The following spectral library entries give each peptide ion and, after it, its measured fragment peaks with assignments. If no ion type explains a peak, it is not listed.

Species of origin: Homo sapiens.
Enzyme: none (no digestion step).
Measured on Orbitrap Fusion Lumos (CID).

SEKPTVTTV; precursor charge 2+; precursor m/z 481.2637
(219.133 1806) y2+,(320.180 2646) y3+,(345.177 2767) b3+,(413.718 9999) b8-H2O++,(422.722 5603) b8++
(617.349 2785) y6+,(642.345 7963) b6+,(743.393 7182) b7+,(745.443 2339) y7+,(844.437 5566) b8+
Confidence: high

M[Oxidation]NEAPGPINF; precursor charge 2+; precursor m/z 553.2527
(262.086 719) b2+,(280.129 1414) y2+,(391.128 479) b3+,(462.165 8916) b4+,(547.287 190) y5+
(644.340 9999) y6+,(715.376 491) y7+,(826.375 1958) b8+,(940.416 812) b9+
Confidence: high

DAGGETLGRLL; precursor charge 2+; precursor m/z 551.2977
(245.185 2364) y2+,(401.286 1436) y3+,(429.208 3409) b9++,(430.156 2705) b5+,(449.261 1147) y9-H2O++
(458.267 983) y9++,(458.307 9999) y4+,(476.744 1731) b10-H2O++,(485.750 7260) b10++,(531.201 1717) b6+
(571.392 2549) y5+,(626.277 2474) b7-H2O+,(644.288 4923) b7+,(672.440 5534) y6+,(857.410 7493) b9+
(915.531 1160) y9+,(970.491 2871) b10+
Confidence: high